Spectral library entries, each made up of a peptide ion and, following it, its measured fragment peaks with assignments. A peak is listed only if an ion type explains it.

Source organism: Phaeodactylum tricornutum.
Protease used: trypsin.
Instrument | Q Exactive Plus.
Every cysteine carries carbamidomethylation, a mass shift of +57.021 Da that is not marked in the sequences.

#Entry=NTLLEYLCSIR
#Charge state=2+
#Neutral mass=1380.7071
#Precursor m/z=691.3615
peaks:
136.076 (I=14)[imm(Y)] 175.119 (I=35)[y1] 187.144 (I=13)[internal-TL-CO] 188.103 (I=45)[a2] 198.087 (I=43)[b2-H2O]
199.071 (I=8)[b2-NH3] 199.180 (I=15)[internal-LL-CO] 201.123 (I=7)[internal-SI] 215.139 (I=15)[internal-TL] 216.098 (I=91)[b2]
227.175 (I=11)[internal-LL] 243.133 (I=11)[internal-LE] 288.202 (I=8)[y2] 301.187 (I=17)[a3] 311.171 (I=41)[b3-H2O]
312.157 (I=8)[b3-NH3] 329.182 (I=40)[b3] 375.235 (I=15)[y3] 406.197 (I=7)[internal-LEY] 518.239 (I=9)[y4-NH3]
535.265 (I=31)[y4] 648.348 (I=31)[y5] 811.412 (I=69)[y6] 922.443 (I=9)[y7-H2O] 940.455 (I=100)[y7]
1053.538 (I=96)[y8] 1166.623 (I=35)[y9]
Posterior probability: 99%

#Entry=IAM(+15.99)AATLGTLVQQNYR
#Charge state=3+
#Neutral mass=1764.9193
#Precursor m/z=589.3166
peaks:
136.075 (I=20)[imm(Y)] 157.133 (I=16)[a2] 175.119 (I=32)[y1] 185.128 (I=14)[b2] 187.144 (I=19)[internal-TL-CO]
215.138 (I=9)[internal-TL] 219.079 (I=14)[internal-AM(+15.99)] 228.133 (I=8)[internal-VQ] 290.116 (I=12)[internal-AM(+15.99)A] 332.162 (I=8)[b3]
338.181 (I=13)[y2] 403.201 (I=8)[b4] 452.224 (I=19)[y3] 474.237 (I=10)[b5] 557.274 (I=20)[b6-H2O]
563.253 (I=9)[y4-NH3] 580.283 (I=49)[y4] 670.359 (I=11)[b7-H2O] 691.316 (I=26)[y5-NH3] 708.340 (I=100)[y5]
807.409 (I=69)[y6] 828.426 (I=15)[b9-H2O] 920.495 (I=12)[y7] 1078.554 (I=7)[y9]
Posterior probability: 99%

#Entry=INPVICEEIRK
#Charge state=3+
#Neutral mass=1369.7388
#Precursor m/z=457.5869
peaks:
102.055 (I=30)[imm(E)] 129.102 (I=73)[y1-H2O] 130.086 (I=25)[y1-NH3] 147.112 (I=37)[y1] 200.139 (I=21)[a2]
211.107 (I=31)[b2-NH3] 228.133 (I=36)[b2] 416.296 (I=25)[y3] 417.707 (I=22)[y6²⁺] 474.251 (I=25)[y7²⁺]
545.341 (I=16)[y4] 572.310 (I=34)[y9²⁺] 674.380 (I=28)[y5] 834.411 (I=76)[y6] 947.492 (I=100)[y7]
1046.559 (I=21)[y8]
Posterior probability: 99%